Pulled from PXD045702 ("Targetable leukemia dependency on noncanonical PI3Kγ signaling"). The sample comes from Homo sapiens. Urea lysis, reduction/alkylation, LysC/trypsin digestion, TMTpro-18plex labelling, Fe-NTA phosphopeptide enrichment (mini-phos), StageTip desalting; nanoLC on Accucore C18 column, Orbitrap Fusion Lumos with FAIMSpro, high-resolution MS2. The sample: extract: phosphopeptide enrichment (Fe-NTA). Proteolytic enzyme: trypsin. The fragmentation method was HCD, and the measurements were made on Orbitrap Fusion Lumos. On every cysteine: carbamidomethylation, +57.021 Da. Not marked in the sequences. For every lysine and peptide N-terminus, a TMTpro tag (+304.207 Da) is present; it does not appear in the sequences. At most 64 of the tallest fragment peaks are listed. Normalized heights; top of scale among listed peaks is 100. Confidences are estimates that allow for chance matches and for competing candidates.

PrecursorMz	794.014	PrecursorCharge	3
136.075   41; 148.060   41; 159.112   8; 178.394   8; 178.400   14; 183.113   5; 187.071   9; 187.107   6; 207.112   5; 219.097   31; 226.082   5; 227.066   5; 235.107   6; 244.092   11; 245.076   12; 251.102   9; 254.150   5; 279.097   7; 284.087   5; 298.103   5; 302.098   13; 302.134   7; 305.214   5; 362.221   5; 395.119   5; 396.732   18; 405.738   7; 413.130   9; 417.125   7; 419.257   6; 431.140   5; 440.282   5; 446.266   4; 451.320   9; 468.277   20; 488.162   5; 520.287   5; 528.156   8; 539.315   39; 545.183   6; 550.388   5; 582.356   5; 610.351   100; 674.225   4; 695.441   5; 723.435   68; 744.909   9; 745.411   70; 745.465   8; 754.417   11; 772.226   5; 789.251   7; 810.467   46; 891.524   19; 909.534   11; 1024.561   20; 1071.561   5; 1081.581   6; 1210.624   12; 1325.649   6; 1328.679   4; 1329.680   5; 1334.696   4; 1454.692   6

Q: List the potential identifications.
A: YAALSVDGEDENEGEDYAE
Certainty: confident
Runners-up: nothing close

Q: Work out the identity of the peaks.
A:
- 136.075: Y immonium
- 148.060: y1
- 159.112: internal SV-CO
- 187.071: internal GE
- 187.107: internal SV
- 207.112: internal YA-CO
- 219.097: y2
- 226.082: internal EN-H2O
- 227.066: internal ED-H2O
- 235.107: internal YA
- 244.092: internal EN
- 245.076: internal ED
- 251.102: internal DY-CO
- 279.097: internal DY
- 284.087: internal DGE-H2O
- 302.098: internal DGE
- 302.134: internal SVD
- 305.214: intact tag
- 417.125: internal DGED
- 431.140: internal GEDE
- 440.282: a1
- 468.277: b1
- 488.162: internal EDEN
- 539.315: b2
- 582.356: a3
- 610.351: b3
- 695.441: a4
- 723.435: b4
- 810.467: b5
- 891.524: b6-H2O
- 909.534: b6
- 1024.561: b7
- 1081.581: b8
- 1210.624: b9
- 1325.649: b10
- 1454.692: b11

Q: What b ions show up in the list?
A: b1, b2, b3, b4, b5, b6, b7, b8, b9, b10 and b11.

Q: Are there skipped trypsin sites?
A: Count: 0.

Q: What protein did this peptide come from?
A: Eukaryotic translation initiation factor 4B (EIF4B, P23588), residues 593 to 611.

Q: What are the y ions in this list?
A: y1 and y2.